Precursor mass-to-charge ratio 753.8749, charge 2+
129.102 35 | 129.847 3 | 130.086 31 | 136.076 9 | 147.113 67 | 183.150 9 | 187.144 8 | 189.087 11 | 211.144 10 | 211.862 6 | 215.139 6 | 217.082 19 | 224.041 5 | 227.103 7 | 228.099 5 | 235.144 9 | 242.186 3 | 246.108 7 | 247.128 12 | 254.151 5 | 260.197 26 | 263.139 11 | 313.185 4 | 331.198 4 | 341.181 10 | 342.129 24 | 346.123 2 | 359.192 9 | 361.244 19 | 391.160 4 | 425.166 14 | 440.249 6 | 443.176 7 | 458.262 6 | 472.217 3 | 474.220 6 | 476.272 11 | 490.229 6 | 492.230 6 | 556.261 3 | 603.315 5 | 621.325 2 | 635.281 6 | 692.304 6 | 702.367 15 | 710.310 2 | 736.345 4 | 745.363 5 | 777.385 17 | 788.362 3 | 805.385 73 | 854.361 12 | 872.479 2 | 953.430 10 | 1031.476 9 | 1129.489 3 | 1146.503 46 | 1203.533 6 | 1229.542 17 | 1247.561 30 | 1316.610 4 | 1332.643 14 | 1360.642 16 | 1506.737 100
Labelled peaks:
- 147.113: y1 +K
- 260.197: y2 +I
- 361.244: y3 +T
- 476.272: y4 +D
- 702.367: y6 +PE
- 872.479: y8 +GL
- 635.281: b5
- 692.304: b6 +G
- 805.385: b7 +L
- 1031.476: b9 +PE
- 1146.503: b10 +D
- 1247.561: b11 +T
- 1360.642: b12 +I
- 129.102: y1-H2O
- 130.086: y1-NH3
- 242.186: y2-H2O
- 458.262: y4-H2O
- 1332.643: y12-H2O
- 788.362: b7-NH3
- 1129.489: b10-NH3
- 1229.542: b11-H2O
- 777.385: a7
- 745.363: precursor-NH3 2+
- 1506.737: precursor
- 183.150: int LP-CO
- 187.144: int TI-CO
- 189.087: int DT-CO
- 211.144: int LP
- 215.139: int TI
- 217.082: int DT
- 227.103: int PE
- 342.129: int PED
- 346.123: int EDT
- 443.176: int PEDT
- 556.261: int PEDTI
- 136.076: immonium Y
Peptide call: RYGEEGLPEDTIK
Est. probability: 99%
Chemical formula: C65H103N17O24
Mass error: -0.6 ppm
Matched intensity: 79%
Cleavages seen: 7 of 12
Protein: Glutamate synthase [NADPH] large chain (gltA, P39812)
Species: Bacillus subtilis
Order not fixed by the main ion series: R1-E5, P8-E9

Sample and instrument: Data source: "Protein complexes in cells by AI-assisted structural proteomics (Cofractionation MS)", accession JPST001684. Sampled organism(s): Bacillus subtilis subsp. subtilis str. 168. Conditions of this sample: strain: 168. For digestion, trypsin was used. Measurements were performed with Q Exactive as the instrument.